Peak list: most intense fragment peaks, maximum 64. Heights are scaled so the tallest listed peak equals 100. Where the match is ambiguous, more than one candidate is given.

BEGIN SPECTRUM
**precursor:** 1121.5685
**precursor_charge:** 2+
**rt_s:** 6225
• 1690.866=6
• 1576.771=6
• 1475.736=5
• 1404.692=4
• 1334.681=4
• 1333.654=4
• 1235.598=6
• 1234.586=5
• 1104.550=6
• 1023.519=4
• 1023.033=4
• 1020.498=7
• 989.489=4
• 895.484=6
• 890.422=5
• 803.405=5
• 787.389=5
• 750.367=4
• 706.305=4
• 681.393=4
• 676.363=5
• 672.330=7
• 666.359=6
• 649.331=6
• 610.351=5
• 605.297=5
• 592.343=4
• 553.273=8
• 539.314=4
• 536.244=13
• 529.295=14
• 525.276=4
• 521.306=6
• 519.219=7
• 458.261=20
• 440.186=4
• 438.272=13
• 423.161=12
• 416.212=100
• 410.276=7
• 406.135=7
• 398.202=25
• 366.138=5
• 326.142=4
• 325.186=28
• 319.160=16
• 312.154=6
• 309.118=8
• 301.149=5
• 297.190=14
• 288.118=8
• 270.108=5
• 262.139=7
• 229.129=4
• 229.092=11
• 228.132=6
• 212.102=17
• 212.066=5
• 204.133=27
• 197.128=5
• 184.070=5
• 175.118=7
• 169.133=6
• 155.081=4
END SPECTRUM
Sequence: NNPGGLLTAAVDVSEQFLPN(+0.98)GK
Probability: 99%
Mods: deamidation on N20
Calculated monoisotopic mass: 2241.1277 Da
Precursor error: -2.4 ppm
Share of listed intensity explained: 67%
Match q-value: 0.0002
Protein match: Carboxy-terminal-processing protease (ctpA, A0A0K2GG72)
Residues: 237-258
Taxon: Nitrospira moscoviensis
Observed mass: 2241.122 Da
Matched peaks:
m/z 204.133: y2
m/z 319.160: y3
m/z 416.212: y4
m/z 529.295: y5
m/z 676.363: y6
m/z 1020.498: y9
m/z 1234.586: y11
m/z 1333.654: y12
m/z 1404.692: y13
m/z 1475.736: y14
m/z 1576.771: y15
m/z 229.092: b2
m/z 326.142: b3
m/z 440.186: b5
m/z 553.273: b6
m/z 666.359: b7
m/z 301.149: y3-H2O
m/z 398.202: y4-H2O
m/z 787.389: y7-NH3
m/z 212.066: b2-NH3
m/z 309.118: b3-NH3
m/z 366.138: b4-NH3
m/z 423.161: b5-NH3
m/z 536.244: b6-NH3
m/z 649.331: b7-NH3
m/z 750.367: b8-NH3
m/z 525.276: a6
m/z 155.081: int PG
m/z 212.102: int NP
m/z 228.132: int GGL
m/z 270.108: int PN(+0.98)G
m/z 325.186: int PGGL
m/z 539.314: int PGGLLT
m/z 1235.598: y11 M+1

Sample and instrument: The sample analysed here came from Nitrospira moscoviensis. Sample details: run type: fraction series; strain: M-1; genome: NZ_CP011801.1; material: cells; medium: NOB mineral salts medium with nitrite; setting: membrane bioreactor, steady state; extract: soluble protein fraction, high pH reversed-phase fractionated; fraction: high pH fraction 6. The proteins had been digested by trypsin. Which instrument? Q Exactive.